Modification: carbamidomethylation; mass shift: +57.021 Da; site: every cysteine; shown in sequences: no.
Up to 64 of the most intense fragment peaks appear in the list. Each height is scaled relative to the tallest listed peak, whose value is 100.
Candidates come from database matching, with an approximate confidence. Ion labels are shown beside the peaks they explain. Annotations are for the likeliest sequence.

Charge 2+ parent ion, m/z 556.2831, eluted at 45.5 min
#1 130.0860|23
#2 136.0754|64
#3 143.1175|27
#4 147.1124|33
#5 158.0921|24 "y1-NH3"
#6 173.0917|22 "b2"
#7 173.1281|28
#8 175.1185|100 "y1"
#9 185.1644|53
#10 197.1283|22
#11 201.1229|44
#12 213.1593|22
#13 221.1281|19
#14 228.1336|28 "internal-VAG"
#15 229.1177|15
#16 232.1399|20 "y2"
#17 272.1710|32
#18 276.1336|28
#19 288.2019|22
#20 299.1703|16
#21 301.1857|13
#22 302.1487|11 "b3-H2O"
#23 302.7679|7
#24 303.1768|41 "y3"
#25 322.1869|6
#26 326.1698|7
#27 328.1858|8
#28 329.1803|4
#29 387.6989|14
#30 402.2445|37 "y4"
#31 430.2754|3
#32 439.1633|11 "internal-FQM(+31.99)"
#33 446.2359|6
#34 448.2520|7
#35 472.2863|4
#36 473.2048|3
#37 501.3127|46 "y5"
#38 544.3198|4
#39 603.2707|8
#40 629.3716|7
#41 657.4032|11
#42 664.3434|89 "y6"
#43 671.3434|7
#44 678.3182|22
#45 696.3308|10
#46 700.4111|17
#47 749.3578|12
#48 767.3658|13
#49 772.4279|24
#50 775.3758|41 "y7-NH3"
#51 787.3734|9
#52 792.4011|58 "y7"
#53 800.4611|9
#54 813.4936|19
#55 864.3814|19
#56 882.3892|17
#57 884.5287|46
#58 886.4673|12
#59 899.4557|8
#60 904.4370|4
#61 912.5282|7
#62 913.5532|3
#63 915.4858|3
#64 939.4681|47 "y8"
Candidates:
#1 ATFQM(+31.99)VVAGR (confidence 90%)
PTMs: dioxidation on M5 | Calculated mass: 1110.5492 Da | Precursor mass error: +2.2 ppm | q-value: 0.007 | Observed mass: 1110.552 Da

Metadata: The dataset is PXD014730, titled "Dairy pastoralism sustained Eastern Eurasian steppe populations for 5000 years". Ancient dental calculus from individuals at archaeological sites in the Eastern Eurasian steppe was analysed by shotgun proteomics to detect dietary milk proteins. The aim was to date the onset of ruminant and horse dairying across about 5000 years. Recorded for this sample: organism: Homo sapiens (ancient); material: dental calculus; extract: demineralized, SP3 protein extraction. The proteins had been digested by trypsin. Measurements were performed with Q Exactive as the instrument.